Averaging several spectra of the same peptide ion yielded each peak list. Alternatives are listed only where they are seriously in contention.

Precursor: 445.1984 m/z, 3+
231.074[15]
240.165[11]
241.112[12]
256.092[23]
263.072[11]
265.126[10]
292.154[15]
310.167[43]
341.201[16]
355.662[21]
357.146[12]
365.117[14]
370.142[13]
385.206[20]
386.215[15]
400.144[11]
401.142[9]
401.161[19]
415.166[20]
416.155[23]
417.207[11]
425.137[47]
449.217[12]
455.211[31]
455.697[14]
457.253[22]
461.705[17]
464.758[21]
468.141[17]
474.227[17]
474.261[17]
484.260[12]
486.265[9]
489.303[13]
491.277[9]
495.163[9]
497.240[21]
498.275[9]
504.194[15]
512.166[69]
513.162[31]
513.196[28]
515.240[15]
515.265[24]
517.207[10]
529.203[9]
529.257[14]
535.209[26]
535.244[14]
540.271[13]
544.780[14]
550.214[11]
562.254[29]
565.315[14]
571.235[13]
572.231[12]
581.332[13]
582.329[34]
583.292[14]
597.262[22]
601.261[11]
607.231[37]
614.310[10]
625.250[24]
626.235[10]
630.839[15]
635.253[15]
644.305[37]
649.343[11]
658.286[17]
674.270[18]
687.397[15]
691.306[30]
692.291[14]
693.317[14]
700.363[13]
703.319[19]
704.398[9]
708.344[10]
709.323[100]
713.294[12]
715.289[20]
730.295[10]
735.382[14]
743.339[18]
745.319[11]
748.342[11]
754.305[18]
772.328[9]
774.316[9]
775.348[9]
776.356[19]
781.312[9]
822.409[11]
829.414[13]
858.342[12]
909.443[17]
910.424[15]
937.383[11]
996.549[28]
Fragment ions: 310.167 [y2]; 416.155 [internal HDY]; 425.137 [b4]; 455.211 [y7^2]; 512.166 [b5]; 513.162 [b5+i]; 562.254 [y4]; 597.262 [a6]; 601.261 [y10-NH3^2]; 607.231 [b6-H2O]; 625.250 [b6]; 691.306 [y5-H2O]; 692.291 [y5-NH3]; 709.323 [y5]; 754.305 [b7-H2O]; 772.328 [b7]; 822.409 [y6]; 909.443 [y7]
Assignment: DHGDSIFHDYK (prob. 0.99)
PTMs: none
Formula: C59H80N16O20
Share of listed intensity explained: 32%
Backbone bonds with an ion: 5 of 10
Order not fixed by the main ion series: D1-D4, H8-D9, Y10-K11

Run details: Sample source (organism): Zea mays. Fragmentation was carried out by CID.